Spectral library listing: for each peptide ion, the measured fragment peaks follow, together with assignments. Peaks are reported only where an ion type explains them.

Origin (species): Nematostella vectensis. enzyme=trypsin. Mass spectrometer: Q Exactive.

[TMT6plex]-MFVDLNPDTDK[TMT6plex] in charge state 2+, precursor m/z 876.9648
- 120.081, 5 (F immonium)
- 230.169, 100 (intact tag)
- 333.214, 20 (a1)
- 361.209, 44 (b1)
- 362.170, 3 (int. FVD)
- 376.274, 79 (y1)
- 429.161, 3 (int. PDTD)
- 480.283, 10 (a2)
- 491.301, 9 (y2)
- 508.277, 38 (b2)
- 579.351, 8 (a3)
- 592.348, 41 (y3)
- 607.345, 22 (b3)
- 690.347, 2 (y4-NH3)
- 707.375, 4 (y4)
- 722.371, 90 (b4)
- 786.416, 5 (y5-H2O)
- 804.427, 56 (y5)
- 807.460, 4 (a5)
- 835.455, 24 (b5)
- 901.444, 5 (y6-NH3)
- 918.469, 17 (y6)
- 949.498, 41 (b6)
- 1031.553, 21 (y7)
- 1046.554, 2 (b7)
- 1146.580, 14 (y8)
- 1161.577, 11 (b8)
- 1245.647, 8 (y9)
- 1377.651, 10 (b10)
- 1392.714, 10 (y10)
How sure: 0.99